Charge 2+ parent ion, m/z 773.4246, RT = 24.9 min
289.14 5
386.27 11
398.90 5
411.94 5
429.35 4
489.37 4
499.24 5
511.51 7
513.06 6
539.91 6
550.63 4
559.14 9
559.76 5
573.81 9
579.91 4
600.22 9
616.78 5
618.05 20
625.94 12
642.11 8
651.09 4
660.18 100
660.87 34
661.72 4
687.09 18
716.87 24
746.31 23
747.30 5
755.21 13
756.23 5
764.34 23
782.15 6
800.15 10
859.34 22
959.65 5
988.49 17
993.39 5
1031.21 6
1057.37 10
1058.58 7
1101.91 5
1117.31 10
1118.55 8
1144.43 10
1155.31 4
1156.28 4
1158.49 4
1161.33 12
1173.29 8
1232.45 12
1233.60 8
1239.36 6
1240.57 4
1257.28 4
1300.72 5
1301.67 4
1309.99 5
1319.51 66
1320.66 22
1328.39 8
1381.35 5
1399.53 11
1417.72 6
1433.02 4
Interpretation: IISDEEIKETVAAK
Probability correct: 0.99
Modifications: none; Calculated mass: 1544.8298 Da; Mass error: +3.2 ppm; Backbone bonds with an ion: 13 of 13; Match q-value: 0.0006; From protein: Glutamate synthase (NADH) large subunit (C8U37_10539, A0A2T5IMV9); Order taken from the database: none
Annotation:
289.14 5 y(3)
386.27 11 unassigned
398.90 5 unassigned
411.94 5 unassigned
429.35 4 unassigned
489.37 4 unassigned
499.24 5 unassigned
511.51 7 unassigned
513.06 6 unassigned
539.91 6 unassigned
550.63 4 unassigned
559.14 9 y(10)^2+
559.76 5 unassigned
573.81 9 unassigned
579.91 4 unassigned
600.22 9 y(6)-18
616.78 5 y(11)^2+
618.05 20 y(6)
625.94 12 unassigned
642.11 8 unassigned
651.09 4 unassigned
660.18 100 y(12)^2+
660.87 34 unassigned
661.72 4 unassigned
687.09 18 b(6)
716.87 24 y(13)^2+
746.31 23 y(7)
747.30 5 y(7) M+1
755.21 13 unassigned
756.23 5 unassigned
764.34 23 p-18^2+
782.15 6 b(7)-18
800.15 10 b(7)
859.34 22 y(8)
959.65 5 unassigned
988.49 17 y(9)
993.39 5 unassigned
1031.21 6 unassigned
1057.37 10 b(9)
1058.58 7 unassigned
1101.91 5 unassigned
1117.31 10 y(10)
1118.55 8 unassigned
1144.43 10 unassigned
1155.31 4 unassigned
1156.28 4 unassigned
1158.49 4 b(10)
1161.33 12 unassigned
1173.29 8 unassigned
1232.45 12 y(11)
1233.60 8 y(11) M+1
1239.36 6 unassigned
1240.57 4 unassigned
1257.28 4 unassigned
1300.72 5 unassigned
1301.67 4 unassigned
1309.99 5 unassigned
1319.51 66 y(12)
1320.66 22 y(12) M+1
1328.39 8 b(12)
1381.35 5 unassigned
1399.53 11 b(13)
1417.72 6 unassigned
1433.02 4 unassigned

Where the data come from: Sample from Trichococcus patagoniensis. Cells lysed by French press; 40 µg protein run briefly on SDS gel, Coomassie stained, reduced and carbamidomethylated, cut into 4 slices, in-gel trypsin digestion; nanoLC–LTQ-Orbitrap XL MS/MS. Sample conditions: strain: DSM 18806T; material: cells; treatment: growth at 30 °C; extract: French press lysate, in-gel tryptic digest; fraction: gel slice d. enzyme=trypsin. Precursor fragmentation: CID. MS2 resolution: low (0.5 m/z tolerance).